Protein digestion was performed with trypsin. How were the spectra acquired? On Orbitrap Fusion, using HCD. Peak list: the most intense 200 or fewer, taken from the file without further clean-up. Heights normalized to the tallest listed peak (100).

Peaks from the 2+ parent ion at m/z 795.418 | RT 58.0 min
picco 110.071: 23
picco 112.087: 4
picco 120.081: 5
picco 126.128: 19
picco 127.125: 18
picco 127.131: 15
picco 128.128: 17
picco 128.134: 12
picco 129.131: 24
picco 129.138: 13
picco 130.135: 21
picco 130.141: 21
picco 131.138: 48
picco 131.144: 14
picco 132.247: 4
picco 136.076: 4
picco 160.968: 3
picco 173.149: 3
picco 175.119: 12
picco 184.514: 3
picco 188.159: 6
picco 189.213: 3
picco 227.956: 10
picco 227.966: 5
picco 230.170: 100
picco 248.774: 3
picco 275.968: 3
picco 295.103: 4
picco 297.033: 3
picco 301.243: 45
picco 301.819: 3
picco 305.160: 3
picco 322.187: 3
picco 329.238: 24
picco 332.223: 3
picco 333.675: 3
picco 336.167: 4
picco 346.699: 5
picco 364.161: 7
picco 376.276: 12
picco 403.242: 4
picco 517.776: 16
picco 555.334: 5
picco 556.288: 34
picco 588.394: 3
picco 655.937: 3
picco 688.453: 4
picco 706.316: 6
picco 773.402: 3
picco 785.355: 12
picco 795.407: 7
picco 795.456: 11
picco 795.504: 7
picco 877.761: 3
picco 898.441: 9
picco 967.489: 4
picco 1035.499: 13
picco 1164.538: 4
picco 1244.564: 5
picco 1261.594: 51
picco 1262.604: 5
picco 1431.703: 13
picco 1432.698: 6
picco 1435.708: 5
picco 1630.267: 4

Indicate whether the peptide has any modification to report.
Yes, the peptide has a TMT 6/10/11-plex tag on the N-terminus.

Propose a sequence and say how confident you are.
#1 [+229.1629]-VPEHLNDAYFR 99%

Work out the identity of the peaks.
H immonium = 110.071 | R-NH3 immonium = 112.087 | F immonium = 120.081 | reporter = 126.128 | reporter = 127.125 | reporter = 127.131 | reporter = 128.128 | reporter = 128.134 | reporter = 129.131 | reporter = 129.138 | reporter = 130.135 | reporter = 130.141 | reporter = 131.138 | reporter = 131.144 | Y immonium = 136.076 | y1+ = 175.119 | tag ion = 230.170 | a1+ = 301.243 | y2-NH3+ = 305.160 | y2+ = 322.187 | b1+ = 329.238 | PEH internal = 364.161 | b5++ = 403.242 | b7++ = 517.776 | b3+ = 555.334 | y4+ = 556.288 | PEHLND internal = 706.316 | y6+ = 785.355 | y7+ = 898.441 | y8+ = 1035.499 | y9+ = 1164.538 | y10-NH3+ = 1244.564 | y10+ = 1261.594 | y10+ isotope = 1262.604

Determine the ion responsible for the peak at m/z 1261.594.
m/z 1261.594: y10+, the last 10 residues (PEHLNDAYFR), charge 1+.

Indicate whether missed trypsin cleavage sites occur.
No missed sites.